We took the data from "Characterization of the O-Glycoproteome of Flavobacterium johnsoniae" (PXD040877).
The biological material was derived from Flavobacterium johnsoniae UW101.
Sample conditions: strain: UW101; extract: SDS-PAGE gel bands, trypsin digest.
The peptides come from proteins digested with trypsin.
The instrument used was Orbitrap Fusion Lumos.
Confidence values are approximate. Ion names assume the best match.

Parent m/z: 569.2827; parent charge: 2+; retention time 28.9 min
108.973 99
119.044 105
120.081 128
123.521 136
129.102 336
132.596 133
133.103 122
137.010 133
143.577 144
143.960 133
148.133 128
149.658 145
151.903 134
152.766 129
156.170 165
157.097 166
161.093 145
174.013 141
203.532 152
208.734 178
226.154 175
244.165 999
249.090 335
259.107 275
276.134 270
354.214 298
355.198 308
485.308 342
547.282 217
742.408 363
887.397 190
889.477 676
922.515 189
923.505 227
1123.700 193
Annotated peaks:
- y2 +PK, 244.165
- y4 +LQ, 485.308
- y6 +QE, 742.408
- y7 +F, 889.477
- b2 +M(+15.99)T, 249.090
- y1-H2O, 129.102
- y2-H2O, 226.154
- y3-H2O, 354.214
- y3-NH3, 355.198
- F immonium, 120.081
Shortlist:
1) M(+15.99)TFQELQPK (prob. 0.99)
Molecular formula: C50H80N12O16S; Bond coverage: 4 of 8